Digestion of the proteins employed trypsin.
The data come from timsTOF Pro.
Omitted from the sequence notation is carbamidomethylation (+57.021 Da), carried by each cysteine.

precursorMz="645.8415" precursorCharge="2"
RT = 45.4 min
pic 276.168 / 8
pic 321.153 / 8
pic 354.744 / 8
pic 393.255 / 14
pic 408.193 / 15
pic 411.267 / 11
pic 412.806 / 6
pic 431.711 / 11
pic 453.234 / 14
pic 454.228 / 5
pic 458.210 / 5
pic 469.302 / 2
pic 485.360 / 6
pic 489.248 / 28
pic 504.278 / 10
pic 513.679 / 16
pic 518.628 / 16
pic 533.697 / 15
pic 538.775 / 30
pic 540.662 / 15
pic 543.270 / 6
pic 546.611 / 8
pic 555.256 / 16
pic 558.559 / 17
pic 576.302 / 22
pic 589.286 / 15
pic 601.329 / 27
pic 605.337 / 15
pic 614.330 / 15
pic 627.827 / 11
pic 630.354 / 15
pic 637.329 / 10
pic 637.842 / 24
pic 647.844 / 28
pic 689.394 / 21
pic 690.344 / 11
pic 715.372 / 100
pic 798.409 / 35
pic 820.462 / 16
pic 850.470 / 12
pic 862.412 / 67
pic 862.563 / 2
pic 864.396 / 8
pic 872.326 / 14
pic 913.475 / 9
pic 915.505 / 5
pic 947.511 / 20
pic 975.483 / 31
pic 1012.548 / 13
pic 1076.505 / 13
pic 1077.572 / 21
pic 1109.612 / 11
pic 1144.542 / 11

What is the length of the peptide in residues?
Residues: 12.

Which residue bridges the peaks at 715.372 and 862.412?
Spacing 147.040 -> methionine (M) with oxidation, residue mass 147.035.

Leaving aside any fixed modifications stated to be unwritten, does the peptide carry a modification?
Yes. Present: oxidation on M5.

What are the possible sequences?
1) TLTLM[Oxidation]GGPIDTR - 99%

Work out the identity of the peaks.
276.17 = y2+, 411.27 = b4-H2O+, 431.71 = y8++, 504.28 = y4+, 538.78 = y10++, 576.30 = b5+, 601.33 = y5+, 637.33 = precursor-NH3++, 690.34 = b7+, 715.37 = y7+, 798.41 = y8-CH4SO+, 862.41 = y8+, 975.48 = y9+, 1012.55 = y10-CH4SO+

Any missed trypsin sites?
Count: 0.

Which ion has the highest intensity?
The peak at m/z 715.372 is the ion y7+, which here means the last 7 residues (GGPIDTR), charge 1+.

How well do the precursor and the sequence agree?
The calculated m/z equals 645.8397; accordingly, the error equals +2.7 ppm.